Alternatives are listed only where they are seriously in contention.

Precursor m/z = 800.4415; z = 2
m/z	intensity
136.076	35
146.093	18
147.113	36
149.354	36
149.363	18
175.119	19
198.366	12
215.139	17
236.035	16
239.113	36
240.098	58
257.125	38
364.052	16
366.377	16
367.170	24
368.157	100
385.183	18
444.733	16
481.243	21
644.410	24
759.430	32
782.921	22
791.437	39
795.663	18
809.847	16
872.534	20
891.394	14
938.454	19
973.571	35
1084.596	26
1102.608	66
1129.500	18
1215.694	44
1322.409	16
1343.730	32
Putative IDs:
- QQQIETLDQQLKK (0.99)
PTMs: none
Mass error: +3.5 ppm
Matched intensity: 66%
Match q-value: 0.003
Observed mass: 1598.868 Da
Order taken from the database: Q9-K12
Fragment annotation: 368.16 [b3-NH3] | 1102.61 [y9] | 240.10 [b2-NH3] | 1215.69 [y10] | 791.44 [parent-H2O^2] | 257.13 [b2] | 147.11 [y1] | 239.11 [b2-H2O] | 973.57 [y8] | 759.43 [y6] | 1084.60 [y9-H2O] | 644.41 [y5] | 367.17 [b3-H2O] | 481.24 [b4-NH3] | 872.53 [y7] | 938.45 [b8-H2O] | 385.18 [b3] | 215.14 [int TL]

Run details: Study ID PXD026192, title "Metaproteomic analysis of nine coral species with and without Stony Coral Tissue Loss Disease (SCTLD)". The peptides come from proteins digested with trypsin. Instrument = Orbitrap Fusion Lumos.